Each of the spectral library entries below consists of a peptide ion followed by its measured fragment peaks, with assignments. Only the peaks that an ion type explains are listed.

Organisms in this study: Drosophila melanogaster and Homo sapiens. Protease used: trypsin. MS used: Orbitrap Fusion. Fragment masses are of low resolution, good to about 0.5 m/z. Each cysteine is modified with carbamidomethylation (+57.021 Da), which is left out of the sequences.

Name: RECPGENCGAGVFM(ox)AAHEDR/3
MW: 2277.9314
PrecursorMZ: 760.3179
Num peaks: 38
120.06 43 imm. F
129.08 40 a1
175.08 54 y1
278.66 38 y4++
290.09 35 y2
419.09 25 y3
423.39 34 y7++
446.12 63 b3
496.78 100 y8++
502.14 29 b8++
530.77 42 b9++
556.15 57 y4
557.15 24 y4 isotope
566.26 74 b10++
574.89 49 y10++
586.17 24 b11-NH3++ or b11-H2O++
594.75 57 b11++
627.24 44 y5
644.65 34 b12++
698.27 82 y6
699.27 33 y6 isotope
718.21 25 b13++
729.16 50 b6
730.27 29 b6 isotope
754.43 73 precursor-H2O+++
843.20 36 b7
844.29 21 b7 isotope
845.26 64 y7
846.26 36 y7 isotope
917.52 23 y17++
992.30 81 y8
993.34 56 y8 isotope
995.37 21 b18++
1060.22 34 b9
1131.36 21 b10
1148.42 31 y10
1188.29 38 b11
1189.32 34 b11 isotope
Posterior probability: 0.99